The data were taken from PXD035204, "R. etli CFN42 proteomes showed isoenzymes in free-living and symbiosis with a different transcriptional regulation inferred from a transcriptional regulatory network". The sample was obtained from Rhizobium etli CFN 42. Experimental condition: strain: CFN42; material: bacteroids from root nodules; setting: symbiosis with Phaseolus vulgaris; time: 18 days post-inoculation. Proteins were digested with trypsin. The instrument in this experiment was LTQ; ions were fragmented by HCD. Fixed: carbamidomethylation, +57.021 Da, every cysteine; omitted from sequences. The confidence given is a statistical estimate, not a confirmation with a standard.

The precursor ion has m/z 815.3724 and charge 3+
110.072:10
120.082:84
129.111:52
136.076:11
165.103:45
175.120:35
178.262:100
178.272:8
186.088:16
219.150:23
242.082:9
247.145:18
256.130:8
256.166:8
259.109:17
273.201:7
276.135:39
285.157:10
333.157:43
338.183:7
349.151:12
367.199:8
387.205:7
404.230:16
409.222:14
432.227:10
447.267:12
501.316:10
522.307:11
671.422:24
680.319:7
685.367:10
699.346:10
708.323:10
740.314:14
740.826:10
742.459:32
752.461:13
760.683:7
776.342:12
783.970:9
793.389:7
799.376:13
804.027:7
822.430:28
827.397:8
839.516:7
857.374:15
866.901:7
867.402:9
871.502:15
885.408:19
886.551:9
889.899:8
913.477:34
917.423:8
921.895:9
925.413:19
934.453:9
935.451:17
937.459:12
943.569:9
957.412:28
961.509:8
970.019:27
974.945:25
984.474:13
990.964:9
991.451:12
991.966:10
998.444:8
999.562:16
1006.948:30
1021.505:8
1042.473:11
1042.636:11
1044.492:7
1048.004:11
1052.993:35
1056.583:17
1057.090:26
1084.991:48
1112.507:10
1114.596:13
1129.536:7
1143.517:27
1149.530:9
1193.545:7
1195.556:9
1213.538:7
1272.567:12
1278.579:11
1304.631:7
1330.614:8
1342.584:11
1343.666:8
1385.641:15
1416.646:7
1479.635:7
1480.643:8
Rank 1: FQGVVAEYAHEEM(+15.99)DHYIAYR - confident, 99%
PTMs: oxidation on M13; Elemental formula: C110H154N28O34S; Precursor error: +2.1 ppm; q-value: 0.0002; Protein: Thiaminase-2/PQQC domain-containing protein (RHE_PF00103, Q2JZJ0); Taxon: Rhizobium etli; Precursor neutral mass: 2443.095 Da; Residues the ladder does not order: F1-Q2, Y8-A9, E12-M13
Peak labels: 110.072 = imm. H, 120.082 = imm. F, 136.076 = imm. Y, 175.120 = y1+, 256.166 = int GVV, 259.109 = b2-NH3+, 276.135 = b2+, 285.157 = int QGV, 333.157 = b3+, 338.183 = y2+, 404.230 = a4+, 409.222 = y3+, 432.227 = b4+, 522.307 = y4+, 685.367 = y5+, 822.430 = y6+, 857.374 = y13++, 889.899 = y14-CH4SO++, 921.895 = y14++, 925.413 = y15-CH4SO++, 937.459 = y7+, 957.412 = y15++, 974.945 = y16-CH4SO++, 998.444 = y16-NH3++, 1006.948 = y16++, 1052.993 = y18-CH4SO++, 1084.991 = y18++, 1149.530 = y9-CH4SO+, 1213.538 = y9+, 1278.579 = y10-CH4SO+, 1342.584 = y10+, 1479.635 = y11+, 1480.643 = y11+ iso1